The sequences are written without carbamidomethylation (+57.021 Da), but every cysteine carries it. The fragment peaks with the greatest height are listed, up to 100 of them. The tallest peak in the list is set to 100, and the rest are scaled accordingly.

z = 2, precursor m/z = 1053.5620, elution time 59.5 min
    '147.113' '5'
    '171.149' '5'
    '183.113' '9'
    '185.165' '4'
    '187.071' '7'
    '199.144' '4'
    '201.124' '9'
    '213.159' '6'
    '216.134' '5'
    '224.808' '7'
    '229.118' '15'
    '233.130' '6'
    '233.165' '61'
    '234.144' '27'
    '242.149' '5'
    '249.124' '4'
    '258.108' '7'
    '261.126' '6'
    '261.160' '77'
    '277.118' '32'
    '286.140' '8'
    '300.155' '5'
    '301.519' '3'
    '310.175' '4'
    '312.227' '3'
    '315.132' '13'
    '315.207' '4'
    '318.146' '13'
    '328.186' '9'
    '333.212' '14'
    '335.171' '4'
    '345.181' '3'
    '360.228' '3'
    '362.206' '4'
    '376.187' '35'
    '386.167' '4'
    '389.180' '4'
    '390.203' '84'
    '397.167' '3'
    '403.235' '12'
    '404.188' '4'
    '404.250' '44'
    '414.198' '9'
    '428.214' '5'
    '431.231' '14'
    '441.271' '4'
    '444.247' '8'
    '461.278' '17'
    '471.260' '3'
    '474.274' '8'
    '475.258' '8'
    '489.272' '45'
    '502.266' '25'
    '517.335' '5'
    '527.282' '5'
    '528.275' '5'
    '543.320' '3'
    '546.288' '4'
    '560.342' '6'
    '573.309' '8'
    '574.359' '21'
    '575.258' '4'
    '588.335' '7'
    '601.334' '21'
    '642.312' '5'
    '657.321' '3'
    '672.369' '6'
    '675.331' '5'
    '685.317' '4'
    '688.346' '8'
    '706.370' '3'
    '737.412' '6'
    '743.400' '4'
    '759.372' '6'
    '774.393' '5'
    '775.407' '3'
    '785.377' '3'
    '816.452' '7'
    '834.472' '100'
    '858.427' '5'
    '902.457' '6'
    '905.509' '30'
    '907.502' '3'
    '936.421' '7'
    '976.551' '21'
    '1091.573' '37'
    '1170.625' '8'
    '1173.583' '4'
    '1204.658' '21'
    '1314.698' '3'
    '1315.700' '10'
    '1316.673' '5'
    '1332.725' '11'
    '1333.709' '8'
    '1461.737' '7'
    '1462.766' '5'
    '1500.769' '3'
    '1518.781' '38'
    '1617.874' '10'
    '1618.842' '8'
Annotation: 147.113 = y1 +K | 234.144 = y2 +S | 333.212 = y3 +V | 404.250 = y4 +A | 517.335 = y5 +I | 574.359 = y6 +G | 737.412 = y7 +Y | 834.472 = y8 +P | 905.509 = y9 +A | 976.551 = y10 +A | 1091.573 = y11 +D | 546.288 = y11++ | 1204.658 = y12 +I | 1332.725 = y13 +Q | 1461.737 = y14 +E | 1518.781 = y15 +G | 1617.874 = y16 +V | 261.160 = b2 +LF | 390.203 = b3 +E | 489.272 = b4 +V | 588.335 = b5 +V | 774.393 = b7 +GE | 902.457 = b8 +Q | 216.134 = y2-H2O | 315.207 = y3-H2O | 816.452 = y8-H2O | 1314.698 = y13-H2O | 1315.700 = y13-NH3 | 1500.769 = y15-H2O | 471.260 = b4-H2O | 233.165 = a2 | 362.206 = a3 | 461.278 = a4 | 560.342 = a5 | 171.149 = internal-VV-CO | 187.071 = internal-GE | 199.144 = internal-VV | 201.124 = internal-EV-CO | 229.118 = internal-EV | 233.130 = internal-PY-CO | 242.149 = internal-QI | 249.124 = internal-FE-CO | 258.108 = internal-EQ | 261.126 = internal-PY | 277.118 = internal-FE | 286.140 = internal-VGE | 300.155 = internal-IDA | 310.175 = internal-EVV-H2O | 315.132 = internal-GEQ | 318.146 = internal-PYG | 328.186 = internal-EVV | 376.187 = internal-FEV | 389.180 = internal-APYG | 414.198 = internal-VGEQ | 428.214 = internal-GEQI | 431.231 = internal-PYGI | 475.258 = internal-FEVV | 502.266 = internal-PYGIA | 601.334 = internal-PYGIAV
Assignment: LFEVVGEQIDAAPYGIAVSK
Reliability: 99%
Mods: none | Molecular formula: C97H152N22O30 | Precursor error: +2.4 ppm | Intensity explained: 83% | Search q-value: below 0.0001 | Measured neutral mass: 2105.109 Da | Order taken from the database: L1-F2

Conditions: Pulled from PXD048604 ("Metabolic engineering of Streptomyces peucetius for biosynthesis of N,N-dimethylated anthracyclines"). Source organism: Streptomyces peucetius subsp. caesius. Protein cleavage by trypsin. Instrument and fragmentation method: Q Exactive HF, HCD.